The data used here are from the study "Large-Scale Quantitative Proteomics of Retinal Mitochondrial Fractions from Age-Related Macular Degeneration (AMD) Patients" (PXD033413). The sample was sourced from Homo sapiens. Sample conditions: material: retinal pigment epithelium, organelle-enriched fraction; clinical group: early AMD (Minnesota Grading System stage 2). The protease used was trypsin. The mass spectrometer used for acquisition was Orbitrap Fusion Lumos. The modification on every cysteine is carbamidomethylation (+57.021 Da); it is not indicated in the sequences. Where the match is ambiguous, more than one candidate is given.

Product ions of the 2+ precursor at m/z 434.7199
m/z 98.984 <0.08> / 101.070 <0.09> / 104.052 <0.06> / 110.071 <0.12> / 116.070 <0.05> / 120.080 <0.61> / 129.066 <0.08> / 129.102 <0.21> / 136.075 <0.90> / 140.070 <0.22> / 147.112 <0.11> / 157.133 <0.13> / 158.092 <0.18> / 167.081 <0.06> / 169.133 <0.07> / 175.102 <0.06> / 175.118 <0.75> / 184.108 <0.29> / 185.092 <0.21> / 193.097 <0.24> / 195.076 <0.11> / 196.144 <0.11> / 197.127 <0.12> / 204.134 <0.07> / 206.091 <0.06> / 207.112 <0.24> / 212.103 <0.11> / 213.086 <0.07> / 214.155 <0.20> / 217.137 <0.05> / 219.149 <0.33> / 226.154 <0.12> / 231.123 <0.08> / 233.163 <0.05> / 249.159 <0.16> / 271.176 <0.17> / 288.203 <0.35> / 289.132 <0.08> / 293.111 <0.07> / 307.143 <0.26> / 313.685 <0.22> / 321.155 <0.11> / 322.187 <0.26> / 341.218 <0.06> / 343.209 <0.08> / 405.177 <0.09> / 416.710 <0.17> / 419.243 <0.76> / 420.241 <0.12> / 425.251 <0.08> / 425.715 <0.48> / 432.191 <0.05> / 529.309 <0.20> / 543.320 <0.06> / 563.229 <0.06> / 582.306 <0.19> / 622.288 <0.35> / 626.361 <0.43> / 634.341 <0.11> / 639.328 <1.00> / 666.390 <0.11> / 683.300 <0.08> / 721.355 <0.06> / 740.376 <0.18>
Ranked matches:
1. QTGYMLR | secure
Elemental formula: C37H61N11O11S; Calculated mass: 867.4273 Da; Precursor mass error: -2.3 ppm; Matched intensity: 43%; Bond coverage: 6 of 6; Order not shown by the fragments: none
Annotation: a1+ at 101.070; immonium M at 104.052; immonium Y at 136.075; y1-NH3+ at 158.092; y1+ at 175.118; b2-H2O+ at 212.103; b2-NH3+ at 213.086; y2-NH3+ at 271.176; y2+ at 288.203; y3+ at 419.243; p-H2O++ at 425.715; b4-H2O+ at 432.191; b5-H2O+ at 563.229; y4+ at 582.306; y5+ at 639.328; y6+ at 740.376